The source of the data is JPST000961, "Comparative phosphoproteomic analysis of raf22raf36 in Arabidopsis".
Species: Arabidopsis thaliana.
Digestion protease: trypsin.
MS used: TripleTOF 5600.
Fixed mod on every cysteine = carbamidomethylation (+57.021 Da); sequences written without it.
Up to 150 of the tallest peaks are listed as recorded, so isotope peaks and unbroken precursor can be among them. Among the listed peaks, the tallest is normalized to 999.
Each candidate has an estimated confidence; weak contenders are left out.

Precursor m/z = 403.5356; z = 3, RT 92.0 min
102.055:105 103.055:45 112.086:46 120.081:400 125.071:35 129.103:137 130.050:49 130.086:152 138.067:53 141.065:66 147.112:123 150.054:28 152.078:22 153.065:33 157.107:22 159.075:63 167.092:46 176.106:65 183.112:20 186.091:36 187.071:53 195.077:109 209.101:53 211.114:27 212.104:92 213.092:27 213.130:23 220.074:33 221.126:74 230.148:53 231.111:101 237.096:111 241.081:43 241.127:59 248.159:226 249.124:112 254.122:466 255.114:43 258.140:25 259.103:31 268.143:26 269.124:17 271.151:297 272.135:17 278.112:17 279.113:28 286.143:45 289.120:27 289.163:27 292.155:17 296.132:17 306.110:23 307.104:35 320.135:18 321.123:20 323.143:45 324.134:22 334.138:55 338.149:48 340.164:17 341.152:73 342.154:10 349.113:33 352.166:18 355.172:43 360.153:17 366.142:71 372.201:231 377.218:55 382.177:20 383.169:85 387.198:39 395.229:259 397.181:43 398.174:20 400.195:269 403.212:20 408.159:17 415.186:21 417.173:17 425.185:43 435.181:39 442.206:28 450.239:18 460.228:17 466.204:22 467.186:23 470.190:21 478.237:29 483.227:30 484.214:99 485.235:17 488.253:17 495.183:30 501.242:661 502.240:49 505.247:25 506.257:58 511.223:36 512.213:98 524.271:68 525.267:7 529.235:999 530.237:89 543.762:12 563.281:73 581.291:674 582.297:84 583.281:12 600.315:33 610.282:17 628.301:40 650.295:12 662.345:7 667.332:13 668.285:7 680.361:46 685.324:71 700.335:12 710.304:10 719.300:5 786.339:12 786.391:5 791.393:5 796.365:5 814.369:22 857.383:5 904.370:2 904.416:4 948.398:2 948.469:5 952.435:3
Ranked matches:
1) NREEVGEFTK, probability 99%
Modifications: none | Chemical formula: C51H81N15O19 | Monoisotopic mass: 1207.5833 Da | Mass error: +1.4 ppm | Matched intensity: 70% | Backbone bonds with an ion: 8 of 9 | Precursor neutral mass: 1207.585 Da
Annotated peaks: [(147.11, "y(1) +K"), (248.16, "y(2) +T"), (395.23, "y(3) +F"), (524.27, "y(4) +E"), (581.29, "y(5) +G"), (680.36, "y(6) +V"), (271.15, "b(2) +NR"), (400.20, "b(3) +E"), (529.24, "b(4) +E"), (628.30, "b(5) +V"), (685.32, "b(6) +G"), (814.37, "b(7) +E"), (129.10, "y(1)-H2O"), (130.09, "y(1)-NH3"), (230.15, "y(2)-H2O"), (377.22, "y(3)-H2O"), (506.26, "y(4)-H2O"), (563.28, "y(5)-H2O"), (662.35, "y(6)-H2O"), (791.39, "y(7)-H2O"), (254.12, "b(2)-NH3"), (383.17, "b(3)-NH3"), (511.22, "b(4)-H2O"), (512.21, "b(4)-NH3"), (796.37, "b(7)-H2O"), (372.20, "a(3)"), (501.24, "a(4)"), (159.08, "GE-CO internal"), (187.07, "GE internal"), (221.13, "FT-CO internal"), (231.11, "FT-H2O internal"), (249.12, "FT internal"), (334.14, "GEF internal"), (102.06, "Imm-E"), (112.09, "Imm-R-NH3"), (120.08, "Imm-F"), (502.24, "a(4) M+1"), (530.24, "b(4) M+1"), (582.30, "y(5) M+1")]